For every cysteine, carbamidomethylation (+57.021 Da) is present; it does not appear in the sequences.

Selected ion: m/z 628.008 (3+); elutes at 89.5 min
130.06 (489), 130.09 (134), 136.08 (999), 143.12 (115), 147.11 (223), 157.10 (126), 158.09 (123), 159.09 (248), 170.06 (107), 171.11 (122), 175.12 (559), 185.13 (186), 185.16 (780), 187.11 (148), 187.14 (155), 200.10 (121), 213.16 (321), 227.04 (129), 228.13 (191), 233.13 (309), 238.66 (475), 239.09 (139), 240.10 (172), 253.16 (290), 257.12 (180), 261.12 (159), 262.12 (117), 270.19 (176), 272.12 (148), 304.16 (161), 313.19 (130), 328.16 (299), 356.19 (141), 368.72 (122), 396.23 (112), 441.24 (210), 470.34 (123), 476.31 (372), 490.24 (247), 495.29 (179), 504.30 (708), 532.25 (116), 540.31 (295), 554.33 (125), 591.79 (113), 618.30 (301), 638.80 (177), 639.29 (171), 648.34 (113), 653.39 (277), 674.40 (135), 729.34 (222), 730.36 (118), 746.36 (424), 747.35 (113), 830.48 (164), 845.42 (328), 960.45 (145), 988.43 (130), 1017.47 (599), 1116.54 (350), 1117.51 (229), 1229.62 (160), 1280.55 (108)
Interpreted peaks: 175.12 is y1 +R | 304.16 is y2 +E | 490.24 is y3 +W | 618.30 is y4 +Q | 746.36 is y5 +Q | 845.42 is y6 +V | 960.45 is y7 +D | 1017.47 is y8 +G | 1116.54 is y9 +V | 1229.62 is y10 +I | 213.16 is b2 +LV | 540.31 is b6 | 653.39 is b7 +I | 158.09 is y1-17 | 185.16 is a2 | 228.13 is int. VGA | 257.12 is int. GAQ | 272.12 is int. VGD | 313.19 is int. QAI | 328.16 is int. GAQA | 356.19 is int. VQQ | 159.09 is W immonium
Assignment: LVGAQAIIVGDVQQWER (prob. 0.99)
Formula: C84H136N24O25
Theoretical neutral mass: 1881.0108 Da
Explained intensity: 42%
Bonds covered: 12 of 16
Source protein: PDZ domain-containing protein (NITMOv2_3593, A0A0K2GGA6)
Protein positions: 241-257
Protein's organism: Nitrospira moscoviensis
Precursor neutral mass: 1881.002 Da
Stretches of unproven order: L1-V2, G3-A6

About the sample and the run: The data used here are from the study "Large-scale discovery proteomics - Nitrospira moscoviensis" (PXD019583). In terms of species, the sample is from Nitrospira moscoviensis. Experimental condition: run type: fraction series; strain: M-1; genome: NZ_CP011801.1; material: cells; medium: NOB mineral salts medium with nitrite; setting: membrane bioreactor, steady state; extract: soluble protein fraction, high pH reversed-phase fractionated; fraction: high pH fraction 6. Digested with trypsin. The mass spectrometer was Q Exactive.